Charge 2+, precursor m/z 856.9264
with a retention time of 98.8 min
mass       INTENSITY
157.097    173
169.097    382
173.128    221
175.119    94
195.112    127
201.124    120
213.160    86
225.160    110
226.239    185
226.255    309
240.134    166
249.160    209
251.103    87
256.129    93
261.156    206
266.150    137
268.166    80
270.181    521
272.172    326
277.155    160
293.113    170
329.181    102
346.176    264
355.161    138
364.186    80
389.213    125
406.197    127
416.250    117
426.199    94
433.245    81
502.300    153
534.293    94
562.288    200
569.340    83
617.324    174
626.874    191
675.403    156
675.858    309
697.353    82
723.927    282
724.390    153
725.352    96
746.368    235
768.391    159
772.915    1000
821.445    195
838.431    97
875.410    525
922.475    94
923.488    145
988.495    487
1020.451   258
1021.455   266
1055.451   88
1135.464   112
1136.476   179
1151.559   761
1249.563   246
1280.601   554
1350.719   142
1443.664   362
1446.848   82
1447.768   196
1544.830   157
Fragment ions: 1151.559 y9 | 1280.601 y10 | 875.410 y7 | 270.181 b3 | 988.495 y8 | 1443.664 y11 | 746.368 y6 | 261.156 y2 | 562.288 b5 | 617.324 y5 | 157.097 b2 | 502.300 y4 | 406.197 int(LYE) | 389.213 y3 | 838.431 b7 | 725.352 b6 | 534.293 a5 | 697.353 a6 | 433.245 b4
Assignment: GVLYEYLEEDLQNK
ID confidence: 99%
Alternatives: nothing close
Calculated monoisotopic mass: 1711.8305 Da | Mass error: +4.5 ppm | Share of listed intensity explained: 38% | Source protein: Glutathione S-transferase U10 (GSTU10, Q9CA57) | Position in protein: 30-43 | Protein's organism: Arabidopsis thaliana | Order taken from the database: G1-V2, N13-K14

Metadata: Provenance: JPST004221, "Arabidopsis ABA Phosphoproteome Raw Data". This sample is of Arabidopsis thaliana origin. Sample conditions: strain: Col-0; genotype: wild type; material: root; treatment: abscisic acid (ABA); dose: 50 µM; time: 0 min; extract: phosphopeptide enrichment (HAMMOC). The peptides result from digestion with trypsin. Instrument: Q Exactive, HCD.